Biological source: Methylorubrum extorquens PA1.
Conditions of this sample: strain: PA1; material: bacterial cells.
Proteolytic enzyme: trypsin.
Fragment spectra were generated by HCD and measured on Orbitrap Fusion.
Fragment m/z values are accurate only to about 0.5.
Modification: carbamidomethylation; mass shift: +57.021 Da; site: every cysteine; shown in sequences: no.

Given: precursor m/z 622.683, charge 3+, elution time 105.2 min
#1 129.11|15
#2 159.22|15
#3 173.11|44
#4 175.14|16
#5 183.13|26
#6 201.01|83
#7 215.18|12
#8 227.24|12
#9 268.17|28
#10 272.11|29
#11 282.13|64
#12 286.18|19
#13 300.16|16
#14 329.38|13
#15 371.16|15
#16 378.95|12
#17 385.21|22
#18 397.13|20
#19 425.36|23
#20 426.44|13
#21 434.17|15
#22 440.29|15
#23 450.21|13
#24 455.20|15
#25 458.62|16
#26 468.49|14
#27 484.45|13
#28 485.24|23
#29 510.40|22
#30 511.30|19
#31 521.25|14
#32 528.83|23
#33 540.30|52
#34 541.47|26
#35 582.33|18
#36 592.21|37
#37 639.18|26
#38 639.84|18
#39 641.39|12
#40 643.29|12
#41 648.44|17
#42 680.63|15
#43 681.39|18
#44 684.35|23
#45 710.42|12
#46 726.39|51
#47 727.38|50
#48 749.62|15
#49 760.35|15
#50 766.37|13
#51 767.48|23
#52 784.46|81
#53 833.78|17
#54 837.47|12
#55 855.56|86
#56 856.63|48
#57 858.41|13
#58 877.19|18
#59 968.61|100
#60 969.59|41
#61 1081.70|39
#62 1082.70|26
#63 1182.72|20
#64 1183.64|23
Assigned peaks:
- y1, 175.14
- y3, 425.36
- y4, 540.30
- y5, 639.18
- y6, 726.39
- y7, 855.56
- y8, 968.61
- y8++, 485.24
- y9, 1081.70
- y10, 1182.72
- y10++, 592.21
- y11++, 648.44
- y15++, 833.78
- y16++, 877.19
- b2, 201.01
- b3, 300.16
- b4, 371.16
- b7, 684.35
- b2-H2O, 183.13
- b3-H2O, 282.13
- b8-H2O, 767.48
- a2, 173.11
- a3, 272.11
- y7-H2O or b16-H2O++, 837.47
- y7 isotope, 856.63
- y8 isotope, 969.59
- y9 isotope, 1082.70
Sequence: LSVAEALTLLESVDLHR
Posterior probability: 99%
Runners-up: none found
Mods: none
Theoretical neutral mass: 1865.0258 Da
Share of listed intensity explained: 58%
Cleavages seen: 14 of 16